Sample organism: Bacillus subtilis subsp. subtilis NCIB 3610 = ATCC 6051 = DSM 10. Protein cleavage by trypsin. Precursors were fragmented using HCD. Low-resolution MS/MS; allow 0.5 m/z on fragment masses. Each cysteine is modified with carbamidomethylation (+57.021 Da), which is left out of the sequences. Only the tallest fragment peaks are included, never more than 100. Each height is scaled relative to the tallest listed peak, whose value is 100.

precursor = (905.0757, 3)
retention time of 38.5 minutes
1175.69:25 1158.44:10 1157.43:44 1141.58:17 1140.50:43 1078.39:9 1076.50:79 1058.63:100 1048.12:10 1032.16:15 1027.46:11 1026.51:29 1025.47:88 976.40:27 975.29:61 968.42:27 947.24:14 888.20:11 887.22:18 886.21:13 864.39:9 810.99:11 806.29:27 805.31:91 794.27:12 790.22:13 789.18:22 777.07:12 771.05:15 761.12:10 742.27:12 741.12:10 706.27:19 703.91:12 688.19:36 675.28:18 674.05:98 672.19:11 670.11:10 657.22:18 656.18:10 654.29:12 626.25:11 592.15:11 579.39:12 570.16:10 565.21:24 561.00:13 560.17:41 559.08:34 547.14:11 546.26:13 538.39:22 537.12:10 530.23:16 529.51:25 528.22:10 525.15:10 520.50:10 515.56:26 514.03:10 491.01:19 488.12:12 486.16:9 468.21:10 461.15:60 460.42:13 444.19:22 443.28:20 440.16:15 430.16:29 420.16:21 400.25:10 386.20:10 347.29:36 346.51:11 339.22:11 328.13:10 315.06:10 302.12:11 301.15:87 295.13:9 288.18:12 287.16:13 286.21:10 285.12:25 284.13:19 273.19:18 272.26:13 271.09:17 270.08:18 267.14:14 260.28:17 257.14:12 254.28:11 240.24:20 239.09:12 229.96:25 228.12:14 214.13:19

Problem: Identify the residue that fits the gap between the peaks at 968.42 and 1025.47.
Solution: The interval measures 57.05 and matches glycine (G), residue mass 57.02.

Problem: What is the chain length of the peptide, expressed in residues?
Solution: Residue count: 24.

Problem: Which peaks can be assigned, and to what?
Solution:
* 260.28 = y(2)
* 347.29 = y(3)
* 461.15 = y(4)
* 560.17 = y(5)
* 805.31 = y(7)
* 968.42 = y(8)
* 1025.47 = y(9)
* 1140.50 = y(10)
* 301.15 = b(2)
* 430.16 = b(3)
* 559.08 = b(4)
* 688.19 = b(5)
* 789.18 = b(6)
* 975.29 = b(8)
* 1076.50 = b(9)
* 886.21 = b(7)-H2O
* 1157.43 = b(10)-H2O
* 674.05 = b(12)^2 or y(6)
* 561.00 = y(5) 13C
* 790.22 = b(6) 13C
* 806.29 = y(7) 13C
* 976.40 = b(8) 13C
* 1026.51 = y(9) 13C
* 1141.58 = y(10) 13C
* 1158.44 = b(10)-H2O 13C

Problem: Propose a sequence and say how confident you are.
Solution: YHEEETDATVNGINDGYMNVNSLK
How sure: 99%
Could also be: none